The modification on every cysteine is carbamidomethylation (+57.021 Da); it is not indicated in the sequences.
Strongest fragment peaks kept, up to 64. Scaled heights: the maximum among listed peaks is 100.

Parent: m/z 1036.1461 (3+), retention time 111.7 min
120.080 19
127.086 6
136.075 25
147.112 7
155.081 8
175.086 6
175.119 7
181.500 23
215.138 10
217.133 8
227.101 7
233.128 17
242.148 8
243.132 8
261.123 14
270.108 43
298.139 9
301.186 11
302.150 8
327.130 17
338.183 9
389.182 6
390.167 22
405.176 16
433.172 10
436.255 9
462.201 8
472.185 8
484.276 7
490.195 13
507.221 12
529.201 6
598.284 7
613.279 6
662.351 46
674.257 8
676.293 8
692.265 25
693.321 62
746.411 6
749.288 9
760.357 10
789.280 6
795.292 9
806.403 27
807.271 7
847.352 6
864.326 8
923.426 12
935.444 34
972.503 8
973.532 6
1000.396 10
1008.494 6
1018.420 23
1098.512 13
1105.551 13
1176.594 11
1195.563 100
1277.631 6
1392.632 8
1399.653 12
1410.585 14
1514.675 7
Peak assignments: y1 +R 175.119 | y2 +Y 338.183 | y5 +PEE 693.321 | y6 +L 806.403 | y7 +E 935.444 | y8 +Y 1098.512 | y9 +P 1195.563 | y9²⁺ 598.284 | y11 +GF 1399.653 | y12 +D 1514.675 | b2 +EL 243.132 | b4 +LQ 484.276 | b6 +YV 746.411 | b9 +GGI 973.532 | y5-NH3 676.293 | a2 215.138 | internal-PE 227.101 | internal-PY-CO 233.128 | internal-LQ 242.148 | internal-PY 261.123 | internal-GFP 302.150 | internal-PYE 390.167 | imm. F 120.080 | imm. Y 136.075
Best match: ELLQYVGGIEEDM[Oxidation]VDGFPYELPEEYR (0.99)
Modifications: oxidation on M13
Theoretical neutral mass: 3105.4165 Da
Precursor error: -0.0 ppm
Matched intensity: 48%
Cleavages seen: 13 of 25
From protein: peptidylprolyl isomerase (KIW84_011487, A0A9D5BF26)
Stretches of unproven order: E1-L2, L3-Q4, Y5-V6, G7-I9, E10-V14, G16-F17, P22-E24

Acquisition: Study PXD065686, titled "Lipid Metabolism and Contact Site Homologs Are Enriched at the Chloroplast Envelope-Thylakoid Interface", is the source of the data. Taxon: Lathyrus oleraceus. Sample conditions: material: chloroplast membrane fraction; extract: sucrose gradient membrane fraction, in-gel tryptic digest. The digest was prepared with trypsin. The instrument used was Orbitrap Eclipse.